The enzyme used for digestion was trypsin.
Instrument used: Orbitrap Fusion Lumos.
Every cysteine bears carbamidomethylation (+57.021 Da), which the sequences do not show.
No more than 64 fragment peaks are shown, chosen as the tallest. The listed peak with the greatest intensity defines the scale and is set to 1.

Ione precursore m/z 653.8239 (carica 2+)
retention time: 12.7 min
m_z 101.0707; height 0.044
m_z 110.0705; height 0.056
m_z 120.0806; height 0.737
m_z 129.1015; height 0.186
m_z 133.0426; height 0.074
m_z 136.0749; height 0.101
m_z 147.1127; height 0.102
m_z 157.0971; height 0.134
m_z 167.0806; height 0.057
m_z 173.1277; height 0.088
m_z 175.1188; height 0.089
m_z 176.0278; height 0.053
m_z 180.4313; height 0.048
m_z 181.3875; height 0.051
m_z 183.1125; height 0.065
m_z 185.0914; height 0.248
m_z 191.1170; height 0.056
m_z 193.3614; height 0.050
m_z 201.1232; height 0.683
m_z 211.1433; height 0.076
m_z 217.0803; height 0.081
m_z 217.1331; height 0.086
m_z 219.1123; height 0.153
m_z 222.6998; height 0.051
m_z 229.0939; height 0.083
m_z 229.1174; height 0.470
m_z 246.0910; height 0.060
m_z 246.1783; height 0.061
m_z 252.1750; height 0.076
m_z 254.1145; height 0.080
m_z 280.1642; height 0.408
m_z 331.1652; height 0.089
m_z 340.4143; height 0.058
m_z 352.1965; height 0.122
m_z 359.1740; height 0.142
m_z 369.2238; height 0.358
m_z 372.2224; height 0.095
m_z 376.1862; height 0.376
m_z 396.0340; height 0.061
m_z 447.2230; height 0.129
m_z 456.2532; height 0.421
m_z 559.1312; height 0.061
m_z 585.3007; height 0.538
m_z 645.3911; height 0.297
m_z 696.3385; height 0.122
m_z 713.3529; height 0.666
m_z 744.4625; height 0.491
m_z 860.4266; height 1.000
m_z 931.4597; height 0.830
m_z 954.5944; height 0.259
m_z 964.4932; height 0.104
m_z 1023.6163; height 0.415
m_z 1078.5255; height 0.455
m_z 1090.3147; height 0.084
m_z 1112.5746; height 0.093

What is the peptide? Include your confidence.
DLFAFQESPPR
Confidence: 0.99
Lower-ranked matches: n/a

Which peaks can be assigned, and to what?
[(175.1188, "y1 +R"), (369.2238, "y3 +PP"), (456.2532, "y4 +S"), (585.3007, "y5 +E"), (713.3529, "y6 +Q"), (860.4266, "y7 +F"), (931.4597, "y8 +A"), (1078.5255, "y9 +F"), (229.1174, "b2 +DL"), (376.1862, "b3 +F"), (447.2230, "b4 +A"), (352.1965, "y3-NH3"), (696.3385, "y6-NH3"), (201.1232, "a2"), (157.0971, "internal SP-CO"), (167.0806, "internal SP-H2O"), (185.0914, "internal SP"), (191.1170, "internal FA-CO"), (217.0803, "internal ES"), (219.1123, "internal FA"), (101.0707, "imm. Q"), (120.0806, "imm. F")]

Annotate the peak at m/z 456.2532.
Ion: y4. m/z: 456.2532. Corresponds to the last 4 residues (SPPR), charge 1+.

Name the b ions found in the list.
b2, b3 and b4.

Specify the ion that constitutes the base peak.
m/z 860.4266 is identified as y7, representing the last 7 residues (FQESPPR), charge 1+.

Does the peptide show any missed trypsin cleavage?
Missed cleavages: none.